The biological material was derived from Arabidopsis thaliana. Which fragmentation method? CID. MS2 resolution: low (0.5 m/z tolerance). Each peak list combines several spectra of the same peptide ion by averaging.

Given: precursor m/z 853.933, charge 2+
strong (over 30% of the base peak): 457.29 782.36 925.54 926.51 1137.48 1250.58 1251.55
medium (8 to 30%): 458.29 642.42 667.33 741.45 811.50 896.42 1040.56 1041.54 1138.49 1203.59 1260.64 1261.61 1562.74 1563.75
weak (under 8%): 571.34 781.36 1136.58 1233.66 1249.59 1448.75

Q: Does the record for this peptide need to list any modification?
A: Yes, namely an iTRAQ 4-plex tag on the N-terminus.

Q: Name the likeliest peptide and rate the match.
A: (itraq4)-GGSTGYDNAVALPAGGR
Estimated confidence: firm, 99%

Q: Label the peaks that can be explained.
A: y5 = 457.29; y5 iso1 = 458.29; b6 = 667.33; b7 = 782.36; y9 = 811.50; b8 = 896.42; y10 = 925.54; y10 iso1 = 926.51; y11 = 1040.56; y11 iso1 = 1041.54; b11 = 1137.48; b11 iso1 = 1138.49; y12 = 1203.59; b12-NH3 = 1233.66; b12 = 1250.58; b12 iso1 = 1251.55; y13 = 1260.64; y13 iso1 = 1261.61; y15 = 1448.75

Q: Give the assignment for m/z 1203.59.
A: The peak at m/z 1203.59 belongs to y12, i.e. the last 12 residues (YDNAVALPAGGR), charge 1+.